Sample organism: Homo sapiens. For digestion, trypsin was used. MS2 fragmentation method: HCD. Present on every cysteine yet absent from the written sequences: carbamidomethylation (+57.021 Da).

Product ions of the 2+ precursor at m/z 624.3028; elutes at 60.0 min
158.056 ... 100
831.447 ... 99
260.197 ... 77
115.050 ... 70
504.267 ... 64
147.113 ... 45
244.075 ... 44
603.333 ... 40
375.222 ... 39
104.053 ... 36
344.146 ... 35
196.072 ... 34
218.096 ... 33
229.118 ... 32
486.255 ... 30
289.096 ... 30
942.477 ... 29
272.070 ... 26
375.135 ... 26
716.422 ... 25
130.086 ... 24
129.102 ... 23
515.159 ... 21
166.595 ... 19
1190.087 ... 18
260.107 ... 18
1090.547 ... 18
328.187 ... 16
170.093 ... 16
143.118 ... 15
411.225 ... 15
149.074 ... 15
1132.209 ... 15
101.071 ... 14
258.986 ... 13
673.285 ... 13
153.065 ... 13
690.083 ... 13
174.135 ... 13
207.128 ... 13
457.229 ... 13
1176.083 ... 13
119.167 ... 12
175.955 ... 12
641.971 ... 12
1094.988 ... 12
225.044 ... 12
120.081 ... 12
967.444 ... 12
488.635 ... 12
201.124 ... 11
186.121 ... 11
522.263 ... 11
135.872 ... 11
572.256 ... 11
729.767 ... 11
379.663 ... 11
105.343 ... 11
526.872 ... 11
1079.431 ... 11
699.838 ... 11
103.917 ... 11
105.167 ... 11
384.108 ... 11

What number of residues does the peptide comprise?
10 residues.

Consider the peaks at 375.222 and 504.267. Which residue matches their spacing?
The spacing comes out at 129.045. That corresponds to glutamate (E), residue mass 129.043.

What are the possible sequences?
1. (+43.01)-NMQDLVEDLK, confident

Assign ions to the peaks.
y1 (147.113); y2 (260.197); y3 (375.222); y4 (504.267); y5 (603.333); y6 (716.422); y7 (831.447); y9 (1090.547); b1 (158.056); b2 (289.096); y1-H2O (129.102); y1-NH3 (130.086); y4-H2O (486.255); y8-NH3 (942.477); b2-NH3 (272.070); b4-NH3 (515.159); internal-DL-CO (201.124); internal-DL (229.118); internal-MQ (260.107); internal-DLV (328.187); internal-VED (344.146); internal-MQD (375.135); internal-DLVE (457.229); imm Q (101.071); imm M (104.053)